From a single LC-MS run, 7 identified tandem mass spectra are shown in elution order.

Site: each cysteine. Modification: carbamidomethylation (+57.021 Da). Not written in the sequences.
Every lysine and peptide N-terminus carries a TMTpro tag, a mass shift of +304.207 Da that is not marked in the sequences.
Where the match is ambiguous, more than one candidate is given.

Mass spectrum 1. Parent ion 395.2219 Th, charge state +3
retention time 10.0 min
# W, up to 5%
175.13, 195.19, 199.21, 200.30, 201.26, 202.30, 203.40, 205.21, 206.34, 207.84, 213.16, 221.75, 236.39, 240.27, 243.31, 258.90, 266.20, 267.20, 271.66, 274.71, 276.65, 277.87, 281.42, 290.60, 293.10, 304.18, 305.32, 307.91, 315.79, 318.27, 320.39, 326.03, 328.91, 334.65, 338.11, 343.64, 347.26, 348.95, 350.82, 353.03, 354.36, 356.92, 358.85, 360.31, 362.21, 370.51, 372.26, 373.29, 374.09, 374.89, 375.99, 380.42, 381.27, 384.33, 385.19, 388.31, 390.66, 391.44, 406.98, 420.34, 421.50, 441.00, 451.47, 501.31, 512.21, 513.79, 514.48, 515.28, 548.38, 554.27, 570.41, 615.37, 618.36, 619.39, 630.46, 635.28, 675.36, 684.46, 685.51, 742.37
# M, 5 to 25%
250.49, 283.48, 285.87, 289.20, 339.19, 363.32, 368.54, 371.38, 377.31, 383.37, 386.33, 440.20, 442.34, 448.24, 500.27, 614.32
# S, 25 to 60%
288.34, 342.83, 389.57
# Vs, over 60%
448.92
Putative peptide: HGANPDLR (confidence 99%)
Chemical formula: C44[13C]7H83N15[15N]2O15
From protein: E3 ubiquitin-protein ligase HECTD1 (HECTD1, Q9ULT8)
Ions assigned: 250.49 [b2^2+ or y4^2+]; 285.87 [b3^2+]; 288.34 [y2]; 342.83 [b4^2+]; 386.33 [y3-NH3]; 389.57 [parent-H2O^3+]; 442.34 [b1]; 448.92 [b6^2+]; 500.27 [y4]; 501.31 [y4 13C]; 570.41 [b3]; 614.32 [y5]; 615.37 [y5 13C]

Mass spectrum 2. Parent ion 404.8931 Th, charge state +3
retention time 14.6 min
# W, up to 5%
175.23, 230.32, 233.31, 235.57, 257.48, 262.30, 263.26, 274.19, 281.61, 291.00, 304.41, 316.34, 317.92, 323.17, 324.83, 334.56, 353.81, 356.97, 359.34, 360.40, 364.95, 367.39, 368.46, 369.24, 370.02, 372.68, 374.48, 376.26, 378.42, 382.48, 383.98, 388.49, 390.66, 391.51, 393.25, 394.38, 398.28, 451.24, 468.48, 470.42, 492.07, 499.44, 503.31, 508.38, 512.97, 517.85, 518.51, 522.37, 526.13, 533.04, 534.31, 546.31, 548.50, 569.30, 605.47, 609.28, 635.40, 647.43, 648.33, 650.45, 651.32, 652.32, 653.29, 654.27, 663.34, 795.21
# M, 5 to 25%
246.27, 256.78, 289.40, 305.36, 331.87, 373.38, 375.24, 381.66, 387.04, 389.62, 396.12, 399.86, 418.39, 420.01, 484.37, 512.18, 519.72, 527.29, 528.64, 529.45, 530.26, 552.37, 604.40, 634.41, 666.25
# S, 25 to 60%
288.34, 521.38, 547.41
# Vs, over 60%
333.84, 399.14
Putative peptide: LEGPHEAR (confidence 99%)
Chemical formula: C46[13C]7H86N14[15N]2O16
From protein: Potassium channel subfamily K member 6 (KCNK6, Q9Y257)
Ions assigned: 175.23 [y1]; 246.27 [y2]; 256.78 [y4^2+]; 305.36 [y5^2+]; 333.84 [y6^2+]; 375.24 [y3]; 376.26 [y3 13C]; 398.28 [y7^2+]; 399.14 [parent-H2O^3+]; 418.39 [b1]; 420.01 [b5^2+]; 484.37 [b6^2+]; 512.18 [y4]; 529.45 [b2-H2O]; 547.41 [b2]; 548.50 [b2 13C]; 604.40 [b3]; 605.47 [b3 13C]; 609.28 [y5]

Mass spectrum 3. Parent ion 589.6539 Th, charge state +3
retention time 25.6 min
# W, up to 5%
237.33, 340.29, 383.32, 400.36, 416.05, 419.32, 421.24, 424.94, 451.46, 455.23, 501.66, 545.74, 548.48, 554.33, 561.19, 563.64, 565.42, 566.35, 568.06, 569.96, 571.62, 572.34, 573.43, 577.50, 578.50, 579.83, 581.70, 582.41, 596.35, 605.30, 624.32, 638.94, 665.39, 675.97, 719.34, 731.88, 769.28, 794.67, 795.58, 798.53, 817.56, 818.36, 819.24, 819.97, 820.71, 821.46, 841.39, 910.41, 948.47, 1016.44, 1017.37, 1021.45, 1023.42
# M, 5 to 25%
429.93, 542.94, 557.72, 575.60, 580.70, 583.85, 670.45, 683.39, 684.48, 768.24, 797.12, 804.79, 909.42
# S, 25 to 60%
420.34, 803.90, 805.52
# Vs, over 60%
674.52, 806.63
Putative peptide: DAGGPRPESPVPAGR (confidence 99%)
Chemical formula: C69[13C]7H124N22[15N]2O24
From protein: Phosphatidylserine synthase 2 (PTDSS2, Q9BVG9)
Ions assigned: 400.36 [y4]; 420.34 [b1]; 421.24 [b1 13C]; 429.93 [b6^2+]; 542.94 [b8^2+]; 583.85 [parent-H2O^3+]; 596.35 [y6]; 605.30 [b4]; 674.52 [y14^2+]; 683.39 [y7]; 684.48 [b11^2+]; 797.12 [b14^2+]; 841.39 [b6-NH3]; 909.42 [y9]; 910.41 [y9 13C]

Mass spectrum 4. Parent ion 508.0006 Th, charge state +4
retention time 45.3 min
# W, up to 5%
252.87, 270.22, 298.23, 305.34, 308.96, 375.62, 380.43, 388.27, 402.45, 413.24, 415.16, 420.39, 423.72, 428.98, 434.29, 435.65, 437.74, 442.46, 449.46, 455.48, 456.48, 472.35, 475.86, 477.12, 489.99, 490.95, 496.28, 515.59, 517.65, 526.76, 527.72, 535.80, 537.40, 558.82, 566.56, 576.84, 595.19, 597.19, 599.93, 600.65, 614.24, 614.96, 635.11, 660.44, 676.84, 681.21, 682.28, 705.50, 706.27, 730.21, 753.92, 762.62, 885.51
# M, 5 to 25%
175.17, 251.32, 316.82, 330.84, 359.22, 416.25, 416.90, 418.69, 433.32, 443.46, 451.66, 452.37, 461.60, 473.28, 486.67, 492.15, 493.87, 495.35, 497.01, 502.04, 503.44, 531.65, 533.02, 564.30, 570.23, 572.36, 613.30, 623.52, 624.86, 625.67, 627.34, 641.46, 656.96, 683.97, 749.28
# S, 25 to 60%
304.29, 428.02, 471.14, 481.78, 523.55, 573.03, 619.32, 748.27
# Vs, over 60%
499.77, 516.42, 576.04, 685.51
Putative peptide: FAHGNAELHEWEER (confidence 99%)
Chemical formula: C84[13C]7H130N24[15N]2O27
From protein: Zinc finger CCCH domain-containing protein 7A (ZC3H7A, Q8IWR0)
Ions assigned: 175.17 [y1]; 304.29 [y2]; 330.84 [b3^2+]; 416.25 [b5^2+ or y3-NH3]; 428.02 [b9^3+]; 433.32 [y3]; 434.29 [y3 13C]; 443.46 [y6^2+]; 452.37 [b1]; 471.14 [b10^3+]; 499.77 [y7^2+]; 516.42 [b7^2+]; 523.55 [b2]; 533.02 [b11^3+]; 573.03 [b8^2+]; 576.04 [b12^3+]; 619.32 [y4]; 641.46 [b9^2+]; 656.96 [y10^2+]; 660.44 [b3]; 685.51 [y11^2+]; 748.27 [y5]; 749.28 [y5 13C]

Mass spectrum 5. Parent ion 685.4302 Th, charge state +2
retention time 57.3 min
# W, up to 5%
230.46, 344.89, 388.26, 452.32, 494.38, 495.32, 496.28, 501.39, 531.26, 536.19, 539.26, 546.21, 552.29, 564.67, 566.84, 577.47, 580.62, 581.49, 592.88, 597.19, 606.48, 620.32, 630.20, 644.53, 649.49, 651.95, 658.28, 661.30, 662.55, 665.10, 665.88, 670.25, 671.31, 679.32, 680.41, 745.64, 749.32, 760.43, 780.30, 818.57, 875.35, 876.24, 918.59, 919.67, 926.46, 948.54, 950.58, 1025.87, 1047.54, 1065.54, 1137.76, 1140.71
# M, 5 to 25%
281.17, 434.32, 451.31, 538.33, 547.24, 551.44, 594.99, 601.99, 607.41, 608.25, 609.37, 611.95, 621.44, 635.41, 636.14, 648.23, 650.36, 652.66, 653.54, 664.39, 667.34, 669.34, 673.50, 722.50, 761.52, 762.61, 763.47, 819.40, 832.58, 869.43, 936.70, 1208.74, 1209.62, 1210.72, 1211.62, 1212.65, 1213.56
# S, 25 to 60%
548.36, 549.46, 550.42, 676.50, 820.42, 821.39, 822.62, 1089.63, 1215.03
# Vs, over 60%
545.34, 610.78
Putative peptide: ELTLASK (confidence 90%)
Chemical formula: C49[13C]14H110N10[15N]4O18
From protein: Pre-mRNA cleavage complex 2 protein Pcf11 (PCF11, O94913)
Ions assigned: 434.32 [b1]; 451.31 [y1]; 538.33 [y2]; 539.26 [y2 13C]; 609.37 [y3]; 620.32 [a3]; 676.50 [parent-H2O^2+]; 722.50 [y4]; 761.52 [b4]; 762.61 [b4 13C]; 832.58 [b5]; 918.59 [y6-H2O]; 936.70 [y6]

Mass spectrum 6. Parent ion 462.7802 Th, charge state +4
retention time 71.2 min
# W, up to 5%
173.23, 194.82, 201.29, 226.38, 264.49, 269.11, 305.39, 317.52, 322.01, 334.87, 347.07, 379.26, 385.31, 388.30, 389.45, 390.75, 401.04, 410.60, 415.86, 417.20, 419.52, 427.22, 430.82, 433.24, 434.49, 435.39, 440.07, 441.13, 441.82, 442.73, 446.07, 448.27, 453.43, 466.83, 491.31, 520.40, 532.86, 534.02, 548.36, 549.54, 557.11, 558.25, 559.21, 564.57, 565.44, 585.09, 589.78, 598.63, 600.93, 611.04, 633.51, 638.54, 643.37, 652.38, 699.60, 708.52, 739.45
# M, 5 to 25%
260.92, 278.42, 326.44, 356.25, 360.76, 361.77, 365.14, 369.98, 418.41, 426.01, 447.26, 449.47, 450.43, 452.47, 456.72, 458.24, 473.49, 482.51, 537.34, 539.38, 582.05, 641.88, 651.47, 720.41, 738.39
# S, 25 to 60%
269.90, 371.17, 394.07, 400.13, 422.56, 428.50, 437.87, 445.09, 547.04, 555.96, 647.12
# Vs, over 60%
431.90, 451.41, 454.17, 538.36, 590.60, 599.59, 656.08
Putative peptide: LHLGHTFSLSK (confidence 99%)
Chemical formula: C73[13C]14H140N18[15N]4O21
From protein: Leucine--tRNA ligase, cytoplasmic (LARS1, Q9P2J5)
Ions assigned: 269.90 [y2^2+]; 278.42 [b2^2+]; 326.44 [y3^2+]; 369.98 [y4^2+]; 371.17 [b7^3+]; 400.13 [b8^3+]; 418.41 [b1]; 419.52 [b1 13C]; 431.90 [b5^2+]; 437.87 [b9^3+]; 451.41 [y1]; 452.47 [y1 13C]; 458.24 [parent-H2O^4+]; 473.49 [b6-H2O^2+]; 482.51 [b6^2+]; 538.36 [y2]; 539.38 [y2 13C]; 547.04 [b7-H2O^2+]; 555.96 [b7^2+]; 590.60 [y8^2+ or b8-H2O^2+]; 599.59 [b8^2+]; 647.12 [b9-H2O^2+ or y9^2+]; 651.47 [y3]; 652.38 [y3 13C]; 656.08 [b9^2+]; 738.39 [y4]; 739.45 [y4 13C]

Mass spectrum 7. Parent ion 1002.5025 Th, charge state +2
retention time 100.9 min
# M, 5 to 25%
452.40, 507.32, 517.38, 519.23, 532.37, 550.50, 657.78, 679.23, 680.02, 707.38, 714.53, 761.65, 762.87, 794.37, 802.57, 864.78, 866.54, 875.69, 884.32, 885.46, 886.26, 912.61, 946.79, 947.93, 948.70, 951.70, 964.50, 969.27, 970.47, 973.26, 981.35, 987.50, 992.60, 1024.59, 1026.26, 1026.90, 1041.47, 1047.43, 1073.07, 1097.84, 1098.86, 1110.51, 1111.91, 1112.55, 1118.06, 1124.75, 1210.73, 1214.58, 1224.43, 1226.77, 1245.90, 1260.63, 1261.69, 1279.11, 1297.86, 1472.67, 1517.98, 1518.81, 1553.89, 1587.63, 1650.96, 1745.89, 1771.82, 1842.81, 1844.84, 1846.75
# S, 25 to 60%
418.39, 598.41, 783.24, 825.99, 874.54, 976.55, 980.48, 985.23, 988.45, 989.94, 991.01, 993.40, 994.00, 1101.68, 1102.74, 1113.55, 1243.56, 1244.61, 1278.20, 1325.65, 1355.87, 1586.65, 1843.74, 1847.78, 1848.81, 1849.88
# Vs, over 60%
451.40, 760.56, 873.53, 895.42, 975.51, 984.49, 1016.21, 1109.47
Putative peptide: LNFTDEWSSIASSSR (confidence 99%)
Chemical formula: C81[13C]7H135N21[15N]2O30
From protein: DDB1- and CUL4-associated factor 6 (DCAF6, Q58WW2)
Ions assigned: 418.39 [b1]; 507.32 [y5]; 532.37 [b2]; 679.23 [b3]; 707.38 [y7]; 794.37 [y8]; 895.42 [b5]; 980.48 [y9]; 981.35 [y9 13C]; 993.40 [parent-H2O^2+]; 1024.59 [b6]; 1109.47 [y10]; 1110.51 [y10 13C]; 1224.43 [y11]; 1325.65 [y12]; 1472.67 [y13]; 1586.65 [y14]; 1587.63 [y14 13C]

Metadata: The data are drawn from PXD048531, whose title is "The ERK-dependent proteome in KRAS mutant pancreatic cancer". Taxon: Homo sapiens. Urea lysis, reduction/alkylation, LysC/trypsin digestion, TMTpro 16-plex labelling, high-pH RP fractionation (24 proteome fractions; Fe-NTA then TiO2 phosphoenrichment), nanoLC C18 120 min on Orbitrap Fusion Lumos, SPS-MS3 for proteome, HCD MS2 for phosphoproteome. Digestion enzyme: trypsin. Acquisition details: instrument Orbitrap Fusion Lumos, fragmentation CID. Fragment m/z values are accurate only to about 0.5.